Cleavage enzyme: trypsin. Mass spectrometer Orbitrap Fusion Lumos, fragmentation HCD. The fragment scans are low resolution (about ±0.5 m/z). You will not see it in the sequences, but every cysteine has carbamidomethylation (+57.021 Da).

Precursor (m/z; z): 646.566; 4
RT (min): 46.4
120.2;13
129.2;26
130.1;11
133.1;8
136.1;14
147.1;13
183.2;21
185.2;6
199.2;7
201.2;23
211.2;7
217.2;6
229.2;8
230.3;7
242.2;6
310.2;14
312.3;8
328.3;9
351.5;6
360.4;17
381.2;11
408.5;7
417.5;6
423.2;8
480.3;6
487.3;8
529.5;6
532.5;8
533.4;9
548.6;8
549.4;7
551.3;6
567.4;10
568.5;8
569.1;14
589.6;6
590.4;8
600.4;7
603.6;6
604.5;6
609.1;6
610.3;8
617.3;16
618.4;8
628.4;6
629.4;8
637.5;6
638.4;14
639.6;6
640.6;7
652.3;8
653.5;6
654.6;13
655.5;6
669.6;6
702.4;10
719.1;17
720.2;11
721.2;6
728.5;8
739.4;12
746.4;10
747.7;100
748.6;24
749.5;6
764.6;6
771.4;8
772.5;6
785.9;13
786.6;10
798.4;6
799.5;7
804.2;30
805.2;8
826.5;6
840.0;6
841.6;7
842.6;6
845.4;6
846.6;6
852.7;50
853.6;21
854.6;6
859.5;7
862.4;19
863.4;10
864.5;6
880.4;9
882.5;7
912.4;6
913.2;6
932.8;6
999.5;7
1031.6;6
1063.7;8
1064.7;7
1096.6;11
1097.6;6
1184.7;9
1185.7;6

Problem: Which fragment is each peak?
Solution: y1 at 147.1; y2 at 310.2; y3 at 381.2; y4 at 480.3; y5 at 567.4; y11++ at 654.6; y12++ at 719.1; y13++ at 747.7; y14++ at 804.2; y15++ at 852.7; y20+++ at 785.9; b2 at 229.2; b7 at 880.4; y1-H2O at 129.2; b7-H2O at 862.4; a2 at 201.2; b6-H2O or b18+++ at 702.4; y9 or y18++ at 1063.7; imm. Y at 136.1; b7-H2O 13C at 863.4

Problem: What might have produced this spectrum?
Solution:
1. EVTKM[+15.9949]DCPLGEEDRNLLSVAYK (confident)

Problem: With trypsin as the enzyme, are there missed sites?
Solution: 2; cleavage was missed after K4 and R14.

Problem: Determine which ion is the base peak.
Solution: Identity of m/z 747.7: y13++ - the last 13 residues (GEEDRNLLSVAYK), charge 2+.

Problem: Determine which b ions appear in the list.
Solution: b2 and b7.

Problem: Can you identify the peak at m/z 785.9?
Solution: Ion y20+++ is the peak at m/z 785.9: the last 20 residues (TKMDCPLGEEDRNLLSVAYK), charge 3+.